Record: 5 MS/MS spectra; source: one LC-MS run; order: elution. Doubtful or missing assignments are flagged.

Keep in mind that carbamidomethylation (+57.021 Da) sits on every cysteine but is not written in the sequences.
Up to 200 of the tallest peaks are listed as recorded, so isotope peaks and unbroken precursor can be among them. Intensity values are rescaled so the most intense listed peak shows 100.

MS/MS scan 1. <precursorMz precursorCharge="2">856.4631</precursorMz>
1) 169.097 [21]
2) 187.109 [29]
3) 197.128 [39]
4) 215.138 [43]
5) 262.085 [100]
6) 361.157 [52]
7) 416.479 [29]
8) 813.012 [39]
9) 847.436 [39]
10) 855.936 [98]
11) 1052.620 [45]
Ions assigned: {"1052.620": "y10", "262.085": "b2", "361.157": "b3", "847.436": "precursor-NH3^2"}
Proposed sequence: M(ox)NVGQILETHLGLAAK via the M+1 peak (toss-up, 50%)

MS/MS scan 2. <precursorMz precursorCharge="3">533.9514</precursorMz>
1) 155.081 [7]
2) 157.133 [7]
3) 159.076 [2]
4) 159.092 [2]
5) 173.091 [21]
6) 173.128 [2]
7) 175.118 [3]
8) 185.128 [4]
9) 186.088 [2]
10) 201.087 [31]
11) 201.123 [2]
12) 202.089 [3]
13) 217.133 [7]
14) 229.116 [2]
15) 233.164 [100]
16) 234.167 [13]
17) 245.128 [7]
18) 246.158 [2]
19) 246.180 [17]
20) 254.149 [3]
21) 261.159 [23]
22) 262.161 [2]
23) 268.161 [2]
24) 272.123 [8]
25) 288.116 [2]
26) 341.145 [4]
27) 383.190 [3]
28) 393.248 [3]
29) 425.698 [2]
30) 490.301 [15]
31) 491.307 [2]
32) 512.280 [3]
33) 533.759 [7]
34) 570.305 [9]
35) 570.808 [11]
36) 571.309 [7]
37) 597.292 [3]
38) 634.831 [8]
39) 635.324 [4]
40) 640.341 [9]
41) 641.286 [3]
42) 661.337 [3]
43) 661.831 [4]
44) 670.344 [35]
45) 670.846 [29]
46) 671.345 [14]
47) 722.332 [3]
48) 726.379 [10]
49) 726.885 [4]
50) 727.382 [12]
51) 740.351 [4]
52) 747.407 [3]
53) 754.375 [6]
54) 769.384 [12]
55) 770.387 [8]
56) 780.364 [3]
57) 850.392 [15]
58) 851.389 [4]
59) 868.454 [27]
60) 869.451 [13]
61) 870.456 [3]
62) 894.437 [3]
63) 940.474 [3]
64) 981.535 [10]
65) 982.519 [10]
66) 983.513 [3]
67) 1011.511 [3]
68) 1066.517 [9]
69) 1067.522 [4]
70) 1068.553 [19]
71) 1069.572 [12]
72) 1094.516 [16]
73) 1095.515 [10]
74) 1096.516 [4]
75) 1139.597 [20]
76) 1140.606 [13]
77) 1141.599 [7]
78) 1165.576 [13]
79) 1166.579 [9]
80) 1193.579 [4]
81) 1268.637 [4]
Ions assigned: {"246.180": "y2", "393.248": "y3", "490.301": "y4", "769.384": "y6", "868.454": "y7", "981.535": "y8", "1139.597": "y10", "570.305": "y10^2", "1268.637": "y11", "634.831": "y11^2", "670.344": "y12^2", "261.159": "b2", "661.337": "y12-H2O^2", "661.831": "y12-NH3^2", "233.164": "a2", "157.133": "LA-CO internal", "159.076": "AS internal", "173.091": "AE-CO internal", "173.128": "SL-CO internal", "185.128": "LA internal", "201.087": "AE internal", "201.123": "SL internal", "217.133": "PF-CO internal", "245.128": "PF internal", "272.123": "AEA internal", "288.116": "EAS internal", "202.089": "AE internal M+1", "234.167": "a2 M+1", "262.161": "b2 M+1", "491.307": "y4 M+1", "570.808": "y10^2 M+1", "571.309": "y10^2 M+2", "670.846": "y12^2 M+1", "671.345": "y12^2 M+2", "770.387": "y6 M+1", "869.451": "y7 M+1", "870.456": "y7 M+2", "1140.606": "y10 M+1"}
Proposed sequence: FLAEASLVEQPFVK with a sodium ion in place of a proton (+21.982 Da) (unlocalised) (very likely, 90%)

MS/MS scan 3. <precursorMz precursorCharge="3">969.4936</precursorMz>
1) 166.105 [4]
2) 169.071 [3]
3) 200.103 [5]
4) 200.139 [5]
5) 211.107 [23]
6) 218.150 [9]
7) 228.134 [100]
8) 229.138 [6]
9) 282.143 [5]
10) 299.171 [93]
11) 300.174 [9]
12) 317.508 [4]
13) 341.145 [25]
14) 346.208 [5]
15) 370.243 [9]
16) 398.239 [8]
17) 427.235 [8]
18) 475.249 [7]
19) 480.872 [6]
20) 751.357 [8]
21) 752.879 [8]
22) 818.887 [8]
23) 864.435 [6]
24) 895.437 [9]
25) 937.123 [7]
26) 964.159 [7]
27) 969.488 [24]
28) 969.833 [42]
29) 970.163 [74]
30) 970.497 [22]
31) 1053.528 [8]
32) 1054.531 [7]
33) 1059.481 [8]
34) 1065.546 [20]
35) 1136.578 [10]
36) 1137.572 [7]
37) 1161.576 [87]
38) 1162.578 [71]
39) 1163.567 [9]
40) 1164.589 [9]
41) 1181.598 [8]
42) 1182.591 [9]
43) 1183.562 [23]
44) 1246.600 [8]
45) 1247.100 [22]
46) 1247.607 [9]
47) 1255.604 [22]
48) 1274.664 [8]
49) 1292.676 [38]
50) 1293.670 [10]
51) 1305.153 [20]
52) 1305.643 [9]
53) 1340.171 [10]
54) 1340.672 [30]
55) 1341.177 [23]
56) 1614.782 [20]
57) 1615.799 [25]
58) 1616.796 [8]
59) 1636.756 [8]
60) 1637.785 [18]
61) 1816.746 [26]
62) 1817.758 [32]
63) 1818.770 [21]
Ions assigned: {"218.150": "y2", "346.208": "y3", "475.249": "y4", "751.357": "y6", "1161.576": "y10", "1274.664": "y11", "818.887": "y14^2", "1053.528": "y19^2", "1340.171": "y24^2", "228.134": "b2", "299.171": "b3", "398.239": "b4", "752.879": "b14^2", "1246.600": "y22-NH3^2", "211.107": "b2-NH3", "282.143": "b3-NH3", "1614.782": "b15-H2O", "200.139": "a2", "370.243": "a4", "969.488": "precursor^3", "200.103": "QA internal", "229.138": "b2 M+1", "300.174": "b3 M+1", "1162.578": "y10 M+1", "1247.100": "y22-NH3^2 M+1", "1247.607": "y22-NH3^2 M+2", "1340.672": "y24^2 M+1", "1341.177": "y24^2 M+2", "1615.799": "b15-H2O M+1", "1616.796": "b15-H2O M+2"}
Proposed sequence: VQAVQQFGGNIKPDQLPAELFEEQAK with a sodium ion in place of a proton (+21.982 Da) (unlocalised) (very likely, 90%)

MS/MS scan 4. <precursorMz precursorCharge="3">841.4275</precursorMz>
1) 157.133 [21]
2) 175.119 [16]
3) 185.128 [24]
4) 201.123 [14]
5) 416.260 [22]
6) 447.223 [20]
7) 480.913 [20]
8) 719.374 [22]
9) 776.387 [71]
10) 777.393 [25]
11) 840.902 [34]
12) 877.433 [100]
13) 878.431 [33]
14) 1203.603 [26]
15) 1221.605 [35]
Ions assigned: {"175.119": "y1", "416.260": "y3", "719.374": "y6", "776.387": "y7", "877.433": "y8", "1221.605": "y12", "185.128": "b2", "447.223": "b4", "1203.603": "y12-H2O", "157.133": "a2", "201.123": "VT internal", "777.393": "y7 M+1", "878.431": "y8 M+1"}
Proposed sequence: ALFDVGTEQQVLTGSVTGSTDQLR (very likely, 90%)
Precursor mass error: -2.1 ppm; Bond coverage: 8 of 23; Specificity: one end was not made by the enzyme; Stretches of unproven order: A1-L2, F3-D4, V5-L12, T13-V16, S19-D21, Q22-L23

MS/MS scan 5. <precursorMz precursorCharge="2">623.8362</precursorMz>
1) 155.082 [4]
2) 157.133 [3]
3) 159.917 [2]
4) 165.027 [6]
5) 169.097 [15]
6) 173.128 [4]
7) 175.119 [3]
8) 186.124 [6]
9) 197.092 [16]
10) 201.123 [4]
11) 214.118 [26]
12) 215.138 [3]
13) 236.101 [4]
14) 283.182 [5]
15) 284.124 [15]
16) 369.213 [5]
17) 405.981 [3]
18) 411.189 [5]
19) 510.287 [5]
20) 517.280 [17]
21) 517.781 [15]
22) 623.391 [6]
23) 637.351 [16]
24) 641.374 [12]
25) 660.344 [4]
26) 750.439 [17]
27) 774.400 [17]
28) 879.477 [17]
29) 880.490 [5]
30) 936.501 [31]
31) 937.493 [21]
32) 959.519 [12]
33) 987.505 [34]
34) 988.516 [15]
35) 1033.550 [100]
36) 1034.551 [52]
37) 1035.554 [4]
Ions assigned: {"411.189": "y4", "637.351": "y6", "750.439": "y7", "879.477": "y8", "936.501": "y9", "1033.550": "y10", "214.118": "b2", "987.505": "b9", "197.092": "b2-NH3", "186.124": "a2", "959.519": "a9", "155.082": "PG internal", "284.124": "PGE internal", "510.287": "PGEIL internal", "988.516": "b9 M+1", "1034.551": "y10 M+1", "1035.554": "y10 M+2"}
Proposed sequence: VNPGEILIEIAG, carrying a sodium ion in place of a proton (+21.982 Da) at an undetermined site (very likely, 90%)

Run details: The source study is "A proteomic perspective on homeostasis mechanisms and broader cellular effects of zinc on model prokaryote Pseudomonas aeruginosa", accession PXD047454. Sample organism: Pseudomonas aeruginosa PAO1. Sample conditions: material: cells; medium: M9 minimal medium; time: 16 h (mid-log phase). Digestion protease: trypsin. MS instrument: Q Exactive.